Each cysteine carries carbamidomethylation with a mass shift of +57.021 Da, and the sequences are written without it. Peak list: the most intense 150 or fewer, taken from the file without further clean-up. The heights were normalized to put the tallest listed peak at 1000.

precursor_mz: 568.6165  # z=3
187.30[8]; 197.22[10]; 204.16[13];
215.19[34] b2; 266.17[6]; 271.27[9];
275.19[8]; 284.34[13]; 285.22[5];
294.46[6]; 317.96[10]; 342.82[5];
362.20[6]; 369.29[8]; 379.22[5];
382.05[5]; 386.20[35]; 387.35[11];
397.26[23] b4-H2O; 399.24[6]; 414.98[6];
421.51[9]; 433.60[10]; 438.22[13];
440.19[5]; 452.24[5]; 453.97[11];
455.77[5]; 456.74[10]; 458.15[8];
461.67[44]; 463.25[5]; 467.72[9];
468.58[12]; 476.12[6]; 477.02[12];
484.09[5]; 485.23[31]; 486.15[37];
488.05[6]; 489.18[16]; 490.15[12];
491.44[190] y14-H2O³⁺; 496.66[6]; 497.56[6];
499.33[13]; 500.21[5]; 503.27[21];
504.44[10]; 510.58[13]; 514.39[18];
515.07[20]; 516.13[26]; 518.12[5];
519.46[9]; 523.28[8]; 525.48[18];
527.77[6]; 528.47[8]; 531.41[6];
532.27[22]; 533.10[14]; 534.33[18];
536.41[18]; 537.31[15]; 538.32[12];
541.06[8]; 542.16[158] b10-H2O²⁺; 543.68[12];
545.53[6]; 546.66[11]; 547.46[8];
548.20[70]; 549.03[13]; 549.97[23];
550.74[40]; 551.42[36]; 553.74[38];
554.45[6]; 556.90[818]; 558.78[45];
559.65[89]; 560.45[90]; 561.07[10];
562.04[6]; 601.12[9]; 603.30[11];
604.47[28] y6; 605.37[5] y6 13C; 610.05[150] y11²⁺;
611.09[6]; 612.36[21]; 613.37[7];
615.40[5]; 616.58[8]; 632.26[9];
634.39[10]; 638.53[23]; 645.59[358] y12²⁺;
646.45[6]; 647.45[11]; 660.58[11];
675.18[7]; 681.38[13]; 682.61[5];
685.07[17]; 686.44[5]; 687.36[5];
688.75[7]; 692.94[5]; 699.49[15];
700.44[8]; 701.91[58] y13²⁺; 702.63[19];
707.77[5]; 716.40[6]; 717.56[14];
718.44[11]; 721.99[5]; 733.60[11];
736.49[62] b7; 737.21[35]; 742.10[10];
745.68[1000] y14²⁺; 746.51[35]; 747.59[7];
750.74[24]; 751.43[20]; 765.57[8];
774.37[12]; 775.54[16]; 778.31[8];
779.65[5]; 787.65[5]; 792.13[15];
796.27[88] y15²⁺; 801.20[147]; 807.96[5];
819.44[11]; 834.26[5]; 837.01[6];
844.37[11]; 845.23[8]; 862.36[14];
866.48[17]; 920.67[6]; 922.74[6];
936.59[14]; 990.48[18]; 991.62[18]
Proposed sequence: LTSIASYNHLGNNDGK
Conf.: firm
Modifications: none
Calculated monoisotopic mass: 1702.8275 Da
Explained intensity: 43%
Bonds covered: 7 of 15
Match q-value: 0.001
Order not shown by the fragments: S6-Y7, N8-L10, G11-K16

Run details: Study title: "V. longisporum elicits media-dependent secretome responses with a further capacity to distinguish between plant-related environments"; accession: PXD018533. The specimen is from Verticillium longisporum. Sample conditions: strain: Vl43; material: culture supernatant (exoproteome); medium: simulated xylem medium; time: 4 days in test medium after 4 days pre-culture. The digesting enzyme was trypsin. Fragmentation: CID; instrument: LTQ Orbitrap Velos. Low-resolution MS/MS; allow 0.5 m/z on fragment masses.